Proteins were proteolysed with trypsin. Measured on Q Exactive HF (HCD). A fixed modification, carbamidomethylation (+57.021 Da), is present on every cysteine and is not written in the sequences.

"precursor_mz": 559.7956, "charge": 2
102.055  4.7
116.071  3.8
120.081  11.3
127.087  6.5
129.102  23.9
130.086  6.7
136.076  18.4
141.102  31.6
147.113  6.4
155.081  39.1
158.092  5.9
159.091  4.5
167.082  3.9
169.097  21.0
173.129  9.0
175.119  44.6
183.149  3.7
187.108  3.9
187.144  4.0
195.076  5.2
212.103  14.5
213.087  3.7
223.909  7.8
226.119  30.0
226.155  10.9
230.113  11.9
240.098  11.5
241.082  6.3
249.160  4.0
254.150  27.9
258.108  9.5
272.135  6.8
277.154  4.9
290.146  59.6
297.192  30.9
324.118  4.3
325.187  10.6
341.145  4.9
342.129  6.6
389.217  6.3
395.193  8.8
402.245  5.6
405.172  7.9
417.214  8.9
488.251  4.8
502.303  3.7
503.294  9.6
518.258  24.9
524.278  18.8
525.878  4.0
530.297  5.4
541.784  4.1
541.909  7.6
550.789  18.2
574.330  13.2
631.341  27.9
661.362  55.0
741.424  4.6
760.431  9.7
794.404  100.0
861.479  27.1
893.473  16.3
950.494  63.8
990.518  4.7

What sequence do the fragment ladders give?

Precursor: m/z 559.7956; charge: 2+; neutral mass: 1117.577 Da.

Here is the y series, read from the C-terminus and starting from water plus a proton (19.018):
y1 175.119: +156.101 = R
y2 290.146: +115.027 = D
y3 405.172: +115.026 = D
y4 518.258: +113.086 = L/I
y5 631.341: +113.083 = L/I
y6 794.404: +163.063 = Y
y7 893.473: +99.069 = V
y8 950.494: +57.021 = G
Final y -> MH+: 168.09 = maybe A + P; order not shown

b ions read from the N-terminal end; the starting point is a proton (1.007):
b2 169.097: +168.090 = maybe A + P; order not shown
b3 226.119: +57.022 = G
b4 325.187: +99.068 = V
b5 488.251: +163.064 = Y

From these steps alone: (168.090 Da)GVYLLDDR. Read L as L or I.

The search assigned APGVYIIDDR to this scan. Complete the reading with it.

168.090: AP, 168.090 by calculation
Whole peptide: calculated 1117.577 Da, measured 1117.577.

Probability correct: 99%
Explained peaks:
127.087,internal PG-CO
136.076,immonium Y
141.102,a2
155.081,internal PG
158.092,y1-NH3
169.097,b2
175.119,y1
226.119,b3
249.160,internal YI-CO
254.150,internal PGV
272.135,y2-H2O
277.154,internal YI
290.146,y2
297.192,a4
325.187,b4
405.172,y3
417.214,internal PGVY
488.251,b5
518.258,y4
524.278,y9 2+
530.297,internal PGVYI
550.789,prec-H2O 2+
631.341,y5
794.404,y6
893.473,y7
950.494,y8